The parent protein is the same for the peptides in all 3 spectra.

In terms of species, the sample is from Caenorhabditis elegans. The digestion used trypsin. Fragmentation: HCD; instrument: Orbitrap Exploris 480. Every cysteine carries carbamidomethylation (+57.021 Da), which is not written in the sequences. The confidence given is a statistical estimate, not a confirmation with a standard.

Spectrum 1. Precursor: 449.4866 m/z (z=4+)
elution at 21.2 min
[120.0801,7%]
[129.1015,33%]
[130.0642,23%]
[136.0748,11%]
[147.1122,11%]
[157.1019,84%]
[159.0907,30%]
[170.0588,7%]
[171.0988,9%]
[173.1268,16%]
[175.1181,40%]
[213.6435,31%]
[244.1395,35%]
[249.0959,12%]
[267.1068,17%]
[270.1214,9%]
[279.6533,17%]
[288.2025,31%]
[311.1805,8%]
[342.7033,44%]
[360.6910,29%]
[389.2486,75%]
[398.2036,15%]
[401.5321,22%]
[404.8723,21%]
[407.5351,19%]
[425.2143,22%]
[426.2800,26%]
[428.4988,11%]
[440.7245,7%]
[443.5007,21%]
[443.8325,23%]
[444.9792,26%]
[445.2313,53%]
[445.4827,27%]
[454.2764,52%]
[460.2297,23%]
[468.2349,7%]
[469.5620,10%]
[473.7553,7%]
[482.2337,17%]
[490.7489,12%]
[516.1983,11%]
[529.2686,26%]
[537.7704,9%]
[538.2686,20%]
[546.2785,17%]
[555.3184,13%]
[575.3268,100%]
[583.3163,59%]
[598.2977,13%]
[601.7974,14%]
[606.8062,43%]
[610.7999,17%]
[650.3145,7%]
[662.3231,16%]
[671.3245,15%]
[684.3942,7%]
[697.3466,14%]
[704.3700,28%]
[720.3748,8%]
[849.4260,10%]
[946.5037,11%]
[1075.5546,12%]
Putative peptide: RSPIEHENKEWTLR
Confidence in the match: confident, 99%
Other contenders: none
Matched peaks: y4 = 575.3268 | y3 = 389.2486 | b5 = 583.3163 | p-NH3 4+ = 445.2313 | b4 = 454.2764 | y9 2+ = 606.8062 | y1 = 175.1181 | b2 = 244.1395 | y2 = 288.2025 | immonium W = 159.0907 | b6 2+ = 360.6910 | y5 = 704.3700 | p-NH3 4+ isotope = 445.4827 | y8-H2O 2+ = 529.2686 | p-H2O 4+ = 444.9792 | a4 = 426.2800 | b7 2+ = 425.2143 | y9 3+ = 404.8723 | b10 3+ = 407.5351 | y4-NH3 2+ = 279.6533 | b8 2+ = 482.2337 | int. EH = 267.1068 | b9 2+ = 546.2785 | b10 2+ = 610.7999 | y10-H2O 2+ = 662.3231 | y10 2+ = 671.3245 | b10-H2O 2+ = 601.7974 | a5 = 555.3184 | y9-NH3 2+ = 598.2977 | int. EH-H2O = 249.0959 | y8 = 1075.5546 | y7 = 946.5037 | b7 = 849.4260 | b11 3+ = 469.5620 | b3 2+ = 171.0988 | b9-NH3 2+ = 537.7704 | b6 = 720.3748 | y7 2+ = 473.7553

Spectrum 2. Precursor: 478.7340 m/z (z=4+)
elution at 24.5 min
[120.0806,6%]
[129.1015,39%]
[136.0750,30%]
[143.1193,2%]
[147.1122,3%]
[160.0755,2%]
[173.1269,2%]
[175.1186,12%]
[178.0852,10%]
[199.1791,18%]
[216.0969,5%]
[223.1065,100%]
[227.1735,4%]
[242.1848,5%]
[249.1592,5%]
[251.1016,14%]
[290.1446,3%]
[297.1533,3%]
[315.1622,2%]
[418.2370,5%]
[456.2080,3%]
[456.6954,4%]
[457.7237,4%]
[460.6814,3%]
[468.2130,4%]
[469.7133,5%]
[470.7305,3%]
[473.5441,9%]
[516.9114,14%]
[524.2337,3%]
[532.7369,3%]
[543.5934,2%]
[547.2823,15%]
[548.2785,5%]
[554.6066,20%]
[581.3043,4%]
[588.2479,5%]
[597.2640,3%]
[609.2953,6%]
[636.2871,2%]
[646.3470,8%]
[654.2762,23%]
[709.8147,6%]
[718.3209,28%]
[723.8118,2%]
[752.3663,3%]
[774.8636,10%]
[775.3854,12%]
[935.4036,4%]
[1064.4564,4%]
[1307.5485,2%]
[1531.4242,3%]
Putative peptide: SYLLKNEECEVEKDR
Confidence in the match: confident, 99%
Other contenders: none
Matched peaks: a2 = 223.1065 | immonium Y = 136.0750 | y11 2+ = 718.3209 | y10 2+ = 654.2762 | y13 3+ = 554.6066 | int. LL-CO = 199.1791 | y4 = 547.2823 | b2 = 251.1016 | y12 3+ = 516.9114 | y6 = 775.3854 | y1 = 175.1186 | y12 2+ = 774.8636 | y5 = 646.3470 | y11-NH3 2+ = 709.8147 | y9-H2O 2+ = 588.2479 | y3 = 418.2370 | int. LK = 242.1848 | y7 2+ = 468.2130 | int. LL = 227.1735 | y8 = 1064.4564 | y7 = 935.4036 | y9 2+ = 597.2640 | y8 2+ = 532.7369 | y2 = 290.1446 | y10 = 1307.5485 | y5-NH3 2+ = 315.1622

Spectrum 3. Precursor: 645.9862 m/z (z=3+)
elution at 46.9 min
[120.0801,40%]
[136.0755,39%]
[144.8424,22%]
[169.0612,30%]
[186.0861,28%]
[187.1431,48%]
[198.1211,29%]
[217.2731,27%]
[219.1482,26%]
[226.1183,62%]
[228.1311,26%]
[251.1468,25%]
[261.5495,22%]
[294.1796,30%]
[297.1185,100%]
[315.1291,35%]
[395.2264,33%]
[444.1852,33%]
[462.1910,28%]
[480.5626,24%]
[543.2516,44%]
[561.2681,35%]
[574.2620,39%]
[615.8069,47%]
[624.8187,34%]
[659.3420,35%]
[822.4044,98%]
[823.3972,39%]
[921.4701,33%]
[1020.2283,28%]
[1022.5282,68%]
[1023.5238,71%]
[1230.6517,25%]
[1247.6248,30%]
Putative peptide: EGQFVQPQTVYTYTFK
Confidence in the match: confident, 99%
Other contenders: none
Matched peaks: b3-H2O = 297.1185 | y6 = 822.4044 | y8 isotope = 1023.5238 | y8 = 1022.5282 | int. QP = 226.1183 | y10-NH3 2+ = 615.8069 | b5-H2O = 543.2516 | immonium F = 120.0801 | immonium Y = 136.0755 | y5 = 659.3420 | b3 = 315.1291 | b5 = 561.2681 | y7 = 921.4701 | b4-H2O = 444.1852 | y3 = 395.2264 | y2 = 294.1796 | b2-H2O = 169.0612 | y10 = 1247.6248 | y3 2+ = 198.1211 | b4 = 462.1910 | int. GQ = 186.0861

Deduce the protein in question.
Vitellogenin-4 (vit-4, P18947).